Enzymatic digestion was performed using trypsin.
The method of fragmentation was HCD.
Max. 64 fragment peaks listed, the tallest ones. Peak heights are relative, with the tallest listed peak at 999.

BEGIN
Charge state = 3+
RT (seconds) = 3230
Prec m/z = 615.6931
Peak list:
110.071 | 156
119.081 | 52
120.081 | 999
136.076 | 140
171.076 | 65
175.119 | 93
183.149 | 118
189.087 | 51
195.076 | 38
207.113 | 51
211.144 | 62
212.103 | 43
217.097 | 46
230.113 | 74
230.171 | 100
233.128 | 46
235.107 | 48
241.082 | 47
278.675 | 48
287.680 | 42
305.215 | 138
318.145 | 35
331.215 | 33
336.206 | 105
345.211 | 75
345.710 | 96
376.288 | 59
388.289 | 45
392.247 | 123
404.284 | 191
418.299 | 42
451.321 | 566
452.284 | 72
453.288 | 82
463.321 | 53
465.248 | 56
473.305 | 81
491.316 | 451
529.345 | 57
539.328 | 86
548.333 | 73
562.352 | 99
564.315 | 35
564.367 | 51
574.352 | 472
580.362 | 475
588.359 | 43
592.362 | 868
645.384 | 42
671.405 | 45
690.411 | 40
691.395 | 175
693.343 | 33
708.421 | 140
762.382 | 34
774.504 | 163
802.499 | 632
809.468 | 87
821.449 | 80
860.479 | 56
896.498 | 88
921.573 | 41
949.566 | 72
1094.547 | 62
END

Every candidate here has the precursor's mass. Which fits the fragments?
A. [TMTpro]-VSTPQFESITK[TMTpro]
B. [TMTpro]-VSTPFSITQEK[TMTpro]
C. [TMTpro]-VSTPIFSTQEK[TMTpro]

C - [TMTpro]-VSTPIFSTQEK[TMTpro]. Matched b and y ions stand at 4 for A, 7 for B and 10 for C.

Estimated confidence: 0.99
Ion assignments: y1 451.32, y2 580.36, y3 708.42, y4 809.47, y5 896.50, b1 404.28, b2 491.32, b3 592.36, b5 802.50, b6 949.57, y2-H2O 562.35, y3-H2O 690.41, y3-NH3 691.40, y3-H2O^2 345.71, b2-H2O 473.31, b3-H2O 574.35, b4-H2O 671.41, a1 376.29, a2 463.32, a3 564.37, a5 774.50, a6 921.57, int(ST-H2O) 171.08, int(PI-CO) 183.15, int(ST) 189.09, int(FS-CO) 207.11, int(PI) 211.14, int(TQ-H2O) 212.10, int(FS-H2O) 217.10, int(TQ) 230.11, int(FS) 235.11, imm(F) 120.08, tag ion 305.22